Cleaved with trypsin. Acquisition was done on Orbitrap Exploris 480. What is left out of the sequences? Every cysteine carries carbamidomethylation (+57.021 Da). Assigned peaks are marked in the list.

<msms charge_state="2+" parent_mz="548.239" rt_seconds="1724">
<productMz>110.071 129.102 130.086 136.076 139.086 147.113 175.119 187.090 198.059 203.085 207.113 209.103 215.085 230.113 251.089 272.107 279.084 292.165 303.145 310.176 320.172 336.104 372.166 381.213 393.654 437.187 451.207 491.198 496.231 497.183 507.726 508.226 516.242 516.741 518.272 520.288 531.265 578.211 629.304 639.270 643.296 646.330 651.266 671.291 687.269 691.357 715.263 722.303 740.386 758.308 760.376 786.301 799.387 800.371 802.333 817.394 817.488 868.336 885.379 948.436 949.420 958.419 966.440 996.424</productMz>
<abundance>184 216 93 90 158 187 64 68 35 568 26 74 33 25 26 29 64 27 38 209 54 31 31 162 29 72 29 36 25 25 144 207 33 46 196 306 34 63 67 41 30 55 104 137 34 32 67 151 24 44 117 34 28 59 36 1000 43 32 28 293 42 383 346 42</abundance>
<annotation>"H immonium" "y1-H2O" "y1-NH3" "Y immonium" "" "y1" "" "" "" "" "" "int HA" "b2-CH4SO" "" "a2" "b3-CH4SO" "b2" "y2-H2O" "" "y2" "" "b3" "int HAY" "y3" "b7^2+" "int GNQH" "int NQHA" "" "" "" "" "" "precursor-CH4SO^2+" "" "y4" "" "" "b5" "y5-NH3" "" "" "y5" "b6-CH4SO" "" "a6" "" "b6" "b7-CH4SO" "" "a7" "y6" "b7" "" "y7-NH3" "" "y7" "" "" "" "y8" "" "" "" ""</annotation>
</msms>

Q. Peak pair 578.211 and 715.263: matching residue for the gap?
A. For a gap of 137.052, the match is histidine (H), with residue mass 137.059.

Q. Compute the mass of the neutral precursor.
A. 1094.463 Da, from (m/z − 1.00728) × 2.

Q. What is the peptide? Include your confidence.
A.
1. M(ox)MGNQHAYK 95%

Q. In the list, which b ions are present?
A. b2, b3, b5, b6 and b7.